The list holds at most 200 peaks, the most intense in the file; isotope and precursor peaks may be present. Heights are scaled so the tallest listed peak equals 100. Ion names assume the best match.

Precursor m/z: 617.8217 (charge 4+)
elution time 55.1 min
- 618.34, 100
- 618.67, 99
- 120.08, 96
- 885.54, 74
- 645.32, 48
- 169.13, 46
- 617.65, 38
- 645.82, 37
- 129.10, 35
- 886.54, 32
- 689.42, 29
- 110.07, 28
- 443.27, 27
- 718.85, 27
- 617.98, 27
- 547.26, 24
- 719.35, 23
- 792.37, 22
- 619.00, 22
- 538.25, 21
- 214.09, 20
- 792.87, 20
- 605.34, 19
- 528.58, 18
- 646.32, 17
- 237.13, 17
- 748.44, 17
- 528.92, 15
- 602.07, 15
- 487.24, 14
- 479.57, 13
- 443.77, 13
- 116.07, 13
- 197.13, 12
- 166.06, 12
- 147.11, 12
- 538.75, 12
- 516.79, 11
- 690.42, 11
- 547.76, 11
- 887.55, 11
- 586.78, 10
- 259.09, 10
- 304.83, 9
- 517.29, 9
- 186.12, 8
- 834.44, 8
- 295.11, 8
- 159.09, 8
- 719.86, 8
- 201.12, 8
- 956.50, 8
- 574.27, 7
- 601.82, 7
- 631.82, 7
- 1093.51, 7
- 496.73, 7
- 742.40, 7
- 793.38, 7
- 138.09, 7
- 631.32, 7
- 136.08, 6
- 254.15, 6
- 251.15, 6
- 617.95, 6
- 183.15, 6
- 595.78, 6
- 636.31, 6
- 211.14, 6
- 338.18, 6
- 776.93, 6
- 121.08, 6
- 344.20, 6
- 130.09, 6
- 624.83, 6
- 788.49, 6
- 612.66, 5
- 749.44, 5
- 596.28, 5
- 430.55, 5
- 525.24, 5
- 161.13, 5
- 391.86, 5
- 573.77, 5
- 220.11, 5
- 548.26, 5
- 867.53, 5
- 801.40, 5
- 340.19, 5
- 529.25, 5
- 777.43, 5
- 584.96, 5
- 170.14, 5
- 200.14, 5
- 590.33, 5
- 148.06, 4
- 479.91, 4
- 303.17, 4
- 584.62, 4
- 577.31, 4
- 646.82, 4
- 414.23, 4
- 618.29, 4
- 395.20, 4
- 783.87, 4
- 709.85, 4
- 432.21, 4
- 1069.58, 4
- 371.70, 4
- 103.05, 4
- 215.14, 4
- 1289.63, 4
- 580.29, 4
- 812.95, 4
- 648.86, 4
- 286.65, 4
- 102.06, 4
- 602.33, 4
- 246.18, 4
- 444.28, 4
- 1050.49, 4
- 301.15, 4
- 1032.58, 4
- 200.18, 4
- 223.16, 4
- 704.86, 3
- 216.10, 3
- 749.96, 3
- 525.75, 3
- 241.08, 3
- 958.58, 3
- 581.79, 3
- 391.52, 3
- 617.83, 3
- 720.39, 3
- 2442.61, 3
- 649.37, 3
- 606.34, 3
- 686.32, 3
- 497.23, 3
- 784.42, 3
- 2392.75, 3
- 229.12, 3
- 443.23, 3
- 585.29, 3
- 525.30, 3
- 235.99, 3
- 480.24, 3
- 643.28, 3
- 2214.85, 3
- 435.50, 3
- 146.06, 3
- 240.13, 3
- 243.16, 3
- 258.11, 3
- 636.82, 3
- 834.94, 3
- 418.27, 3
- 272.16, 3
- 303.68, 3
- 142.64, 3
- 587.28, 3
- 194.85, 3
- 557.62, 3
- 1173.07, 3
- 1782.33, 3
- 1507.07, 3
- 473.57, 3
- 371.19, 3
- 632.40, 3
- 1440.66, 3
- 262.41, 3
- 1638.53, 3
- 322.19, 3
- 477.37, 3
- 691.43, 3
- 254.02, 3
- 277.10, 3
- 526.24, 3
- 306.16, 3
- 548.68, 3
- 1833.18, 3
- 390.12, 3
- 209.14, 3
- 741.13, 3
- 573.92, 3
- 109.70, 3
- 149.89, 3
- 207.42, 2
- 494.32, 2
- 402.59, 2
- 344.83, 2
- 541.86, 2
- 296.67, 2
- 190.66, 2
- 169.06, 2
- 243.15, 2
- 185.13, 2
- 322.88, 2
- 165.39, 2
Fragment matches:
102.06 → imm. E
110.07 → imm. H
120.08 → imm. F
121.08 → imm. F isotope
129.10 → y1-H2O
130.09 → y1-NH3
147.11 → y1
169.13 → PV-CO internal
170.14 → PV-CO internal isotope
185.13 → LA internal
197.13 → PV internal
201.12 → y4-NH3²⁺
209.14 → a2
215.14 → TL internal
237.13 → b2
246.18 → y2
254.15 → PVG internal
272.16 → GTL internal
286.65 → b5²⁺
295.11 → FM(ox) internal
306.16 → b6-H2O²⁺
338.18 → b3
344.20 → PVF internal
418.27 → y4
430.55 → b12³⁺
432.21 → b8²⁺
443.27 → y9²⁺
443.77 → y9²⁺ isotope
444.28 → y9²⁺ 2nd isotope
479.57 → b13³⁺
479.91 → b13³⁺ isotope
480.24 → b13³⁺ 2nd isotope
496.73 → b9²⁺
497.23 → b9²⁺ isotope
516.79 → y10²⁺
517.29 → y10²⁺ isotope
526.24 → PHGSF internal
528.58 → b14³⁺
528.92 → b14³⁺ isotope
529.25 → b14³⁺ 2nd isotope
538.25 → b10-H2O²⁺
538.75 → b10-H2O²⁺ isotope
547.26 → b10²⁺
547.76 → b10²⁺ isotope
548.26 → b10²⁺ 2nd isotope
586.78 → b11-H2O²⁺
587.28 → b11-H2O²⁺ isotope
590.33 → y11²⁺
595.78 → b11²⁺
596.28 → b11²⁺ isotope
601.82 → p-CH4SO⁴⁺
602.07 → p-CH4SO⁴⁺ isotope
602.33 → p-CH4SO⁴⁺ 2nd isotope
632.40 → y6
636.31 → b12-H2O²⁺
636.82 → b12-H2O²⁺ isotope
645.32 → b12²⁺
645.82 → b12²⁺ isotope
646.32 → b12²⁺ 2nd isotope
646.82 → b12²⁺ 3rd isotope
689.42 → y7
690.42 → y7 isotope
691.43 → y7 2nd isotope
709.85 → b13-H2O²⁺
718.85 → b13²⁺
719.35 → b13²⁺ isotope
719.86 → b13²⁺ 2nd isotope
788.49 → y8
792.37 → b14²⁺
792.87 → b14²⁺ isotope
793.38 → b14²⁺ 2nd isotope
867.53 → y9-H2O
885.54 → y9
886.54 → y9 isotope
887.55 → y9 2nd isotope
1032.58 → y10
1093.51 → b10
1289.63 → b12
Potential peptides:
1) VHTPHGSFETPVFM(ox)PVGTLATVK 99%
Modified residues: oxidation on M14 | Formula: C113H174N28O32S | Protein match: Queuine tRNA-ribosyltransferase (tgt, O32053) | Residues: 24-46

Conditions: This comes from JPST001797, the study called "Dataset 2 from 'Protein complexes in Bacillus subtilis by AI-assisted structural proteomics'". Material from Bacillus subtilis subsp. subtilis str. 168 was analysed. The sample: strain: 168; material: cell debris (insoluble fraction); treatment: in-cell crosslinking with DSSO; fraction: SCX 14. Proteins were digested with trypsin. The mass spectrometer was Q Exactive HF.